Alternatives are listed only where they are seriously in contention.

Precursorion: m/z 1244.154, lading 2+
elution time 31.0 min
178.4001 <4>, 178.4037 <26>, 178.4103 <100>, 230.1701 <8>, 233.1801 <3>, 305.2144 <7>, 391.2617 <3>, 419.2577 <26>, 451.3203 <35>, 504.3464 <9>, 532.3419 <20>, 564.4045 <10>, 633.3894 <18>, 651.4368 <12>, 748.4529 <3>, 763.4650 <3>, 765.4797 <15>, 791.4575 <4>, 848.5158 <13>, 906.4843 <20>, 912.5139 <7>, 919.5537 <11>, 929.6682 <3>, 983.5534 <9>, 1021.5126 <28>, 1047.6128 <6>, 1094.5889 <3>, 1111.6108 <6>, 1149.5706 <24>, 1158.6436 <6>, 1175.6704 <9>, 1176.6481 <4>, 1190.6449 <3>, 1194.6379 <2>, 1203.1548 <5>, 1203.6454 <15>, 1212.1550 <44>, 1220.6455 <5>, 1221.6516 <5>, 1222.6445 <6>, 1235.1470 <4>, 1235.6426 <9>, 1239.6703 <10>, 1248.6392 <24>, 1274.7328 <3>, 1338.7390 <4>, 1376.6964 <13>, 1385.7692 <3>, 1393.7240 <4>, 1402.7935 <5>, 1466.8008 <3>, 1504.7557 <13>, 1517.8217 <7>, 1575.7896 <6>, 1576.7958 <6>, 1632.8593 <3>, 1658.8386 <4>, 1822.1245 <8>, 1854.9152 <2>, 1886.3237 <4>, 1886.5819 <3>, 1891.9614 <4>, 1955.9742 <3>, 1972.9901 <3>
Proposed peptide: (+304.21)-NITGTDDQVQQAM(+15.99)NSLK(+304.21) - 99%
Theoretical neutral mass: 2486.2932 Da; Source protein: Pseudouridylate synthase 7 homolog (PUS7, Q96PZ0); Precursor neutral mass: 2486.293 Da
Ion assignments: 451.32 y1, 564.40 y2, 651.44 y3, 765.48 y4, 912.51 y5, 983.55 y6, 1111.61 y7, 1239.67 y8, 1338.74 y9, 1466.80 y10, 1854.92 y14, 1955.97 y15, 419.26 b1, 532.34 b2, 633.39 b3, 791.46 b5, 906.48 b6, 1021.51 b7, 1149.57 b8, 1248.64 b9, 1376.70 b10, 1504.76 b11, 1575.79 b12, 748.45 y4-NH3, 848.52 y5-CH4SO, 919.55 y6-CH4SO, 1047.61 y7-CH4SO, 1094.59 y7-NH3, 1175.67 y8-CH4SO, 1221.65 y8-H2O, 1222.64 y8-NH3, 1274.73 y9-CH4SO, 1402.79 y10-CH4SO, 1517.82 y11-CH4SO, 1632.86 y12-CH4SO, 1891.96 y15-CH4SO, 1658.84 b13-CH4SO, 1972.99 b16-CH4SO, 391.26 a1, 504.35 a2, 763.47 a5, 1220.65 a9, 1212.16 precursor-CH4SO^2, 1235.15 precursor-H2O^2, 1235.64 precursor-NH3^2, 305.21 tag ion, 1576.80 b12 iso1

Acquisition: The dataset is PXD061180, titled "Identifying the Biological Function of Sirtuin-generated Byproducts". The sample was taken from Homo sapiens. Experimental condition: strain: HCT116; material: cell lysate; extract: soluble fraction after 48-58 °C heat gradient; multiplexed treatments: water control, O-acetyl-ADP-ribose, ADP-ribose, nicotinamide, NAD, AMP (1 mM each). Digested with trypsin. Which instrument and fragmentation? Orbitrap Fusion Lumos and HCD.